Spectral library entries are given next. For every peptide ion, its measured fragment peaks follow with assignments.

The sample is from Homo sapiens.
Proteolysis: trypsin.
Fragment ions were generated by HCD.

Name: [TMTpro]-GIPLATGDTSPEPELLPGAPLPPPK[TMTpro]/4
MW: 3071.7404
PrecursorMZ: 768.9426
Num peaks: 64
120.080 39
136.075 16
155.081 23 PG internal
171.076 8
183.149 25 IP-CO internal
195.112 7 PP internal
199.107 14 PE-CO internal
211.144 21 IP internal
226.118 28 PGA internal
227.102 49 PE internal
227.842 24
230.170 7
242.113 9
274.103 6 TGD internal
274.689 16 y2++
286.689 10
290.113 6
305.214 10 cleaved tag
322.714 6
323.170 9 PGAP internal
323.216 41 y3++
340.186 33 PEL internal
343.232 6
362.235 17 b1
371.155 6
371.742 61 y4++
378.750 7
388.287 11
408.260 13
425.274 6
429.274 8
436.254 14 PGAPL internal
447.324 13 a2
451.319 57 y1
453.196 10 PEPE internal
453.269 11 PELL internal
474.314 6
475.318 81 b2
508.340 33
548.371 70 y2
564.402 8
565.821 6
566.280 13 PEPEL internal
601.245 7
621.424 18
645.424 59 y3
678.380 8
679.363 16 PEPELL internal
685.455 38 b4
734.507 6
741.470 7
742.476 100 y4
756.492 34 b5
857.537 11 b6
904.474 9
914.561 6 b7
944.642 6
952.611 8 y6
1029.589 13 b8
1130.637 9 b9
1177.724 12 y9
1199.654 9 b10-H2O
1217.666 21 b10
1443.759 9 b12
Probability correct: 99%

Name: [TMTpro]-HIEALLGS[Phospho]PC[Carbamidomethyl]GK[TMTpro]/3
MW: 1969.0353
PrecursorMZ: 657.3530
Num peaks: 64
120.080 11
139.086 7
155.081 3
167.081 13
196.107 23
201.087 3 EA internal
207.642 7
221.640 10 b1++
224.102 12
227.838 2
227.846 3
230.095 5 PC[Carbamidomethyl]-CO internal
230.170 6
233.179 3
236.102 8
241.129 3
243.133 3 IE internal
258.090 4 PC[Carbamidomethyl] internal
264.184 3
270.108 2
278.182 7 b2++
305.213 11 cleaved tag
314.170 4 IEA internal
327.111 3
328.706 7
334.689 4 y3++
342.201 2
342.703 47 b3++
369.216 3 b4-H2O++
378.221 100 b4++
383.215 21 y4++
388.286 6
414.277 16 a1
417.726 16 y5-H3PO4++
420.766 8
434.763 17 b5++
441.268 2
442.272 78 b1
446.237 30 y6-H3PO4++
451.318 18 y1
508.339 52 y2
523.265 2
527.361 3 a2
532.597 5
548.371 4
554.326 3 b8-H3PO4++
555.355 19 b2
556.276 2
619.025 2
624.693 4 prec-H3PO4+++
625.026 6 prec-H3PO4+++ M+1
647.402 3
668.370 44 y3
684.397 28 b3
727.440 5 a4
755.434 40 b4
765.422 21 y4
834.444 5 y5-H3PO4
840.523 6 a5
868.518 36 b5
891.464 39 y6-H3PO4
981.602 13 b6
1004.549 5 y7-H3PO4
1107.644 8 b8-H3PO4
Probability correct: 99%

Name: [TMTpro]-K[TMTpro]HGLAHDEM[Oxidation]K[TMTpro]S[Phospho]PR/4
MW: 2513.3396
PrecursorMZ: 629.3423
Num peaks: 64
136.075 4
158.092 2 y1-NH3
175.119 11 y1
227.840 4
230.170 5
272.171 22 y2
284.135 3
305.213 2 cleaved tag
323.224 3
355.264 2
369.261 2 b1++
388.287 2
418.298 3
437.789 2 b2++
466.301 2 b3++
493.291 2
522.842 2 b4++
525.289 2 y6-H3PO4++
558.361 2 b5++
565.292 2
571.292 3
579.296 4
580.298 100
584.344 2
588.847 16
589.098 20
589.304 3
593.350 3
593.600 3
600.344 3
600.594 2
604.846 17 prec-H3PO4++++
605.097 21 prec-H3PO4++++ M+1
609.349 2
609.601 3
613.340 6 prec-CH4SO++++
613.592 5 prec-CH4SO++++ M+1
684.404 5 b7++
694.406 3
694.740 5
715.738 7
725.746 2
727.415 1
731.083 5
733.086 7
733.421 10
743.089 1
752.416 3
754.419 6
764.076 3
765.744 1
785.739 1
859.436 1
964.048 1
997.454 2
998.453 6
999.453 7
1001.461 4
1002.462 5
1003.468 7
1004.469 9
1015.552 2
1020.566 2
1022.567 2
Probability correct: 99%

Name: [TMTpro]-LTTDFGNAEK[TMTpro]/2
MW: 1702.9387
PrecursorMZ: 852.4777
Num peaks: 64
120.080 13 immonium F
173.149 6
175.118 5
175.156 5
177.102 5
178.166 5
179.169 11
227.842 42
230.170 66
232.176 10
233.179 32
248.193 6
304.229 8
305.213 88 cleaved tag
323.224 13
388.287 31
390.302 45 a1
418.297 100 b1
451.318 78 y1
462.305 6
475.318 13
475.352 5
519.344 38 b2
562.348 5 y2-H2O
580.361 30 y2
620.391 14 b3
651.398 37 y3
651.430 5
735.418 95 b4
750.461 7
765.440 23 y4
809.386 6
814.405 5
822.462 40 y5
824.494 8
830.462 12
843.469 25 prec-H2O++
854.492 12 a5
882.486 27 b5
939.507 17 b6
969.529 66 y6
1025.547 7
1053.550 35 b7
1054.540 8
1084.554 26 y7
1096.582 6
1124.585 29 b8
1185.603 21 y8
1253.628 42 b9
1271.625 8
1286.650 47 y9
1399.733 19
1471.768 14
1474.778 19
1524.773 9
1525.787 18
1529.775 10
1531.804 11
1532.779 7
1541.812 17
1542.807 96
1546.813 59
1548.820 74
1549.822 84
Probability correct: 99%